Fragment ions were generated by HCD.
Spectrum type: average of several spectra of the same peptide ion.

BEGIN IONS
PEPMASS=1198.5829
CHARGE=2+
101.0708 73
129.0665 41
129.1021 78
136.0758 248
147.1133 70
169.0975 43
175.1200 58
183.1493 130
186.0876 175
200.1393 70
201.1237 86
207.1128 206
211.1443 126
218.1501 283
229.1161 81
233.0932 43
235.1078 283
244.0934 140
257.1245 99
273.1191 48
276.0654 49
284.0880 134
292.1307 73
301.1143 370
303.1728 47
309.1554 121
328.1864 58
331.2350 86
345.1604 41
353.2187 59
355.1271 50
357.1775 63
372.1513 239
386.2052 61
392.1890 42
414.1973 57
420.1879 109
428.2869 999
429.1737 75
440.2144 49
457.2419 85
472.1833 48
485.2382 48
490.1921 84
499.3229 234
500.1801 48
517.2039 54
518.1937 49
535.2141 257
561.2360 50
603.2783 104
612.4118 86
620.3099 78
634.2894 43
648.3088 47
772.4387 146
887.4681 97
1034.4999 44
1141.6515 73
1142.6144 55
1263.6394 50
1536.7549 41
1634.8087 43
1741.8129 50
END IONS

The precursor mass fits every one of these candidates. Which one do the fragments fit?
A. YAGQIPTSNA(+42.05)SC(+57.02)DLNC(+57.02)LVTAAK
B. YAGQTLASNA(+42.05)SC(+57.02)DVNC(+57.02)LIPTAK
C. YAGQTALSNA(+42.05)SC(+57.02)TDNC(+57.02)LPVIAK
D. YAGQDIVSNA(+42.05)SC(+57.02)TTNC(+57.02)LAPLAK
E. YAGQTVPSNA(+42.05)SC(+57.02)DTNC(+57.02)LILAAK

D
b and y ions with a match: 6 for A, 5 for B, 6 for C, 11 for D and 6 for E.

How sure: 0.99
Ion assignments: 101.0708 is imm. Q; 129.0665 is int(AG); 129.1021 is y1-H2O; 136.0758 is imm. Y; 147.1133 is y1; 169.0975 is int(AP); 183.1493 is int(PL-CO); 186.0876 is int(GQ); 200.1393 is y2-H2O; 201.1237 is y2-NH3; 207.1128 is a2; 211.1443 is int(PL); 218.1501 is y2; 229.1161 is int(DI); 235.1078 is b2; 244.0934 is int(QD); 257.1245 is int(AGQ); 292.1307 is b3; 301.1143 is int(GQD); 328.1864 is int(DIV); 331.2350 is y3; 345.1604 is int(C(+57.02)LA); 353.2187 is int(APLA); 357.1775 is int(QDI); 372.1513 is int(AGQD); 392.1890 is a4; 414.1973 is int(GQDI); 420.1879 is b4; 428.2869 is y4; 499.3229 is y5; 517.2039 is b5-H2O; 518.1937 is b5-NH3; 535.2141 is b5; 612.4118 is y6; 772.4387 is y7